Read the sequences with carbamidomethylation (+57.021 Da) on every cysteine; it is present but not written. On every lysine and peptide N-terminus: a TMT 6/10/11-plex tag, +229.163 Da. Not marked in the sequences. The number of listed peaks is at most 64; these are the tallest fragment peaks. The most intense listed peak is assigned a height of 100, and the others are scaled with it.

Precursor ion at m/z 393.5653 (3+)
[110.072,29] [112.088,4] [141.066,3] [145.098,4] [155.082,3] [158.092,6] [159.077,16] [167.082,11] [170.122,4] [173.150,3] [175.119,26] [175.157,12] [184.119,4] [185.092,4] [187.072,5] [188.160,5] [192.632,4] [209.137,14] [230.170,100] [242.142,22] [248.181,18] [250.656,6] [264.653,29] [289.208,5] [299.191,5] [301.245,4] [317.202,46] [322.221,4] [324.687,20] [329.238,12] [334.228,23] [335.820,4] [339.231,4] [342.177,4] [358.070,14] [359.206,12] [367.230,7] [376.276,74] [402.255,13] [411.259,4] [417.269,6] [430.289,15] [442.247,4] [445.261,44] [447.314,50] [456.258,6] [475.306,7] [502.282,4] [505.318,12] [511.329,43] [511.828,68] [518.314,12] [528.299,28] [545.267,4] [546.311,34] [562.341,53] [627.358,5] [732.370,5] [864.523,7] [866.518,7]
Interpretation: SQTADAK
Confidence: 0.98
Molecular formula: C44[13C]8H89N11[15N]2O17; Calculated mass: 1177.6708 Da; Taxon: Felis catus
Assigned peaks:
376.28 → y1
447.31 → y2
562.34 → y3
317.20 → b1
445.26 → b2
546.31 → b3
732.37 → b5
430.29 → y2-NH3
359.21 → y5-NH3²⁺
528.30 → b3-H2O
289.21 → a1
417.27 → a2
518.31 → a3
230.17 → whole tag

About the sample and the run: The sample derives from Felis catus. Sample conditions: material: serum. Enzyme: trypsin. MS/MS acquired on Q Exactive.